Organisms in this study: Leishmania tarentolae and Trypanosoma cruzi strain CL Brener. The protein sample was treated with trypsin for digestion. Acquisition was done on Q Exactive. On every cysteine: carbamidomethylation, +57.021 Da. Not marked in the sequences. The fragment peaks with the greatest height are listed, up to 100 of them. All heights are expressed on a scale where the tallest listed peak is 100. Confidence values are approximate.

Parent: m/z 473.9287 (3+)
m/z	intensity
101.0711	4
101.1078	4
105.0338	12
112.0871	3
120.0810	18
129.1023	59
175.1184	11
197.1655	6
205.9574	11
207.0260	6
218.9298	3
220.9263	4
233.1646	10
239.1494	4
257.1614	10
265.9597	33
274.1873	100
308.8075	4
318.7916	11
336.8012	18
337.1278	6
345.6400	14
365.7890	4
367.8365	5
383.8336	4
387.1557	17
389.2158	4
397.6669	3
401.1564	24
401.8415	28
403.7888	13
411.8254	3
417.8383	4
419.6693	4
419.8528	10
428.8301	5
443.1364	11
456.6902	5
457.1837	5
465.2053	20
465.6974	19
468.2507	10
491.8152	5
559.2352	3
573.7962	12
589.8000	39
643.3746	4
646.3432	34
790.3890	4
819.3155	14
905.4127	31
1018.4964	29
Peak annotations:
* 175.1184 = y1 +R
* 274.1873 = y2 +V
* 389.2158 = y3 +D
* 589.8000 = y10^2
* 646.3432 = y11^2 +L
* 573.7962 = b10^2
* 257.1614 = y2-NH3
* 101.1078 = a1
* 468.2507 = prec-NH3^3
* 112.0871 = imm R-NH3
* 120.0810 = imm F
Best hit: KLFNLSRGDDVR
Match confidence: fairly confident, 90%
Next best: none in contention
Chemical formula: C61H102N20O19
Theoretical neutral mass: 1418.7630 Da
Share of listed intensity explained: 34%
Cleavages seen: 5 of 11
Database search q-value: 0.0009
Measured neutral mass: 1418.764 Da